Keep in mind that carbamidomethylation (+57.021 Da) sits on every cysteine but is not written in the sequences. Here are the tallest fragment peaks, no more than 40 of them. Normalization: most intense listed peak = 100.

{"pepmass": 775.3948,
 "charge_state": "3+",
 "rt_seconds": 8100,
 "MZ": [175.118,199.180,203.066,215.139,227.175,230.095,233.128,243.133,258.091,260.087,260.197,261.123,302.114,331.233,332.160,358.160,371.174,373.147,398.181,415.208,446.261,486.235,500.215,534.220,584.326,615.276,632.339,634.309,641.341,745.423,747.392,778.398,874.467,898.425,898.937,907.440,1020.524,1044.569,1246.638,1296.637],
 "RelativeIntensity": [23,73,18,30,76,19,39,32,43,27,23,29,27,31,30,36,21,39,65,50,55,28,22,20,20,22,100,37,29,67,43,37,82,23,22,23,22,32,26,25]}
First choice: LLIEDYPYASDGLEIWDAIK
How sure: confident, 99%
Mods: none; Elemental formula: C109H162N22O34; Error: +0.1 ppm; Intensity explained: 67%; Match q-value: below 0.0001; Precursor neutral mass: 2323.163 Da; Order taken from the database: I3-D5, P7-A9, S10-D11, G12-L13, I19-K20
Explained peaks:
- 199.180: a(2)
- 203.066: SD internal
- 215.139: IE-28 internal
- 227.175: b(2)
- 233.128: YP-28 internal
- 243.133: IE internal
- 260.087: SDG internal
- 260.197: y(2)
- 261.123: YP internal
- 302.114: WD internal
- 331.233: y(3)
- 332.160: PYA internal
- 358.160: IED internal
- 373.147: WDA internal
- 446.261: y(4)
- 486.235: IWDA internal
- 534.220: PYASD internal
- 584.326: b(5)
- 632.339: y(5)
- 745.423: y(6)
- 747.392: b(6)
- 874.467: y(7)
- 1044.569: y(9)
- 1246.638: y(11)

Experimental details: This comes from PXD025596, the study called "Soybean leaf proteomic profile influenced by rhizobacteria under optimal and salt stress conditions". The sample comes from Glycine max. Recorded for this sample: material: leaf; setting: growth chamber, vermiculite; time: 28 days after planting. Digestion protease: trypsin. The experiment used Q Exactive HF as its mass spectrometer.